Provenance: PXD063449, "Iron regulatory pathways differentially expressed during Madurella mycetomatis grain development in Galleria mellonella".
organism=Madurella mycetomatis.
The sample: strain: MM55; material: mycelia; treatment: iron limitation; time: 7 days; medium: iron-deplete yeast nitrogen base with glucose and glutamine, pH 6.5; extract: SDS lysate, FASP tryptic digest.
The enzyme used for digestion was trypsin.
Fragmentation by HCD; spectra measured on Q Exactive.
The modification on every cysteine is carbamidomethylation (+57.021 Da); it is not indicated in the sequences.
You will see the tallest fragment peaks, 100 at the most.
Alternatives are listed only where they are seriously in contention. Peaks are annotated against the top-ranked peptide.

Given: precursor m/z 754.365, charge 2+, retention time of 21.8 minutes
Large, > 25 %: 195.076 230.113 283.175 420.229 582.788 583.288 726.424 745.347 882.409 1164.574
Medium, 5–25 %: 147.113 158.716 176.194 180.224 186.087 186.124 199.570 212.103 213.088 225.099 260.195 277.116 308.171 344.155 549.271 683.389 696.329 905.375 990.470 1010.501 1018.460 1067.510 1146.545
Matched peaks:
  147.113 y1
  260.195 y2
  420.229 y3
  549.271 y4
  696.329 y5
  882.409 y7
  1010.501 y8
  1067.510 y9
  1164.574 y10
  582.788 y10²⁺
  230.113 b2
  344.155 b3
  1146.545 y10-H2O
  212.103 b2-H2O
  213.088 b2-NH3
  745.347 precursor-H2O²⁺
  186.124 internal-GK
  277.116 internal-EF
  283.175 internal-PGK
  583.288 y10²⁺ iso1
ID: TQNPGKGEFECLK
How sure: confident
Mods: only the fixed ones
Chemical formula: C64H102N18O22S
Monoisotopic mass: 1506.7137 Da
Species: Madurella mycetomatis
Residues whose order the peaks leave open: T1-Q2, G7-E8